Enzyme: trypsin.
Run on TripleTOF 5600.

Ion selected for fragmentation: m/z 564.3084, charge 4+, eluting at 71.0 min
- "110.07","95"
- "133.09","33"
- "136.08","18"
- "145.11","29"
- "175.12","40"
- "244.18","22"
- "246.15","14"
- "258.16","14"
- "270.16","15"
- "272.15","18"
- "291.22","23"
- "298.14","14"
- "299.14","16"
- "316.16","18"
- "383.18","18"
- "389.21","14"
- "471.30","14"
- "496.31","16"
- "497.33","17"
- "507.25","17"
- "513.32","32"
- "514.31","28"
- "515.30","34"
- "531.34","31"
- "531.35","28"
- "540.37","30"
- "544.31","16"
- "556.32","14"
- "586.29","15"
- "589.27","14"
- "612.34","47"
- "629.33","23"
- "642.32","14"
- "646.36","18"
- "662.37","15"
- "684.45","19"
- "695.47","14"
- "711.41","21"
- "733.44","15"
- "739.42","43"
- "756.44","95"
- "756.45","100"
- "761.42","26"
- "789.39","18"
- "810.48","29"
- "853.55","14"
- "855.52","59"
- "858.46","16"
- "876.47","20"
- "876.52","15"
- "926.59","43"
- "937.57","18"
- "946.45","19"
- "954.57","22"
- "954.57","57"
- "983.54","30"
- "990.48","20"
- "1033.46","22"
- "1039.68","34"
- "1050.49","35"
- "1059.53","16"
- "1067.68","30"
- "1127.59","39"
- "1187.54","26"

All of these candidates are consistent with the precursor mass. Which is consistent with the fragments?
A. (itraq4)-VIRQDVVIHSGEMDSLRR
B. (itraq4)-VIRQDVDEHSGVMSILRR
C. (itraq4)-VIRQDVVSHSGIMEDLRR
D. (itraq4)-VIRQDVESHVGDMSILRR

Answer: A

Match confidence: 99%
Peak identities: y1+ = 175.12, y4+ = 531.34, y5+ = 646.36, y6++ = 389.21, y9+ = 1050.49, y10+ = 1187.54, b1+ = 244.18, b5+ = 756.45, b6+ = 855.52, b7+ = 954.57, b8+ = 1067.68, b12++ = 739.42, y4-H2O+ = 513.32, y4-NH3+ = 514.31, y5-NH3+ = 629.33, y8-NH3+ = 946.45, y9-NH3+ = 1033.46, y11-NH3++ = 642.32, b7-NH3+ = 937.57, a7+ = 926.59, a8+ = 1039.68, H immonium = 110.07, whole tag = 145.11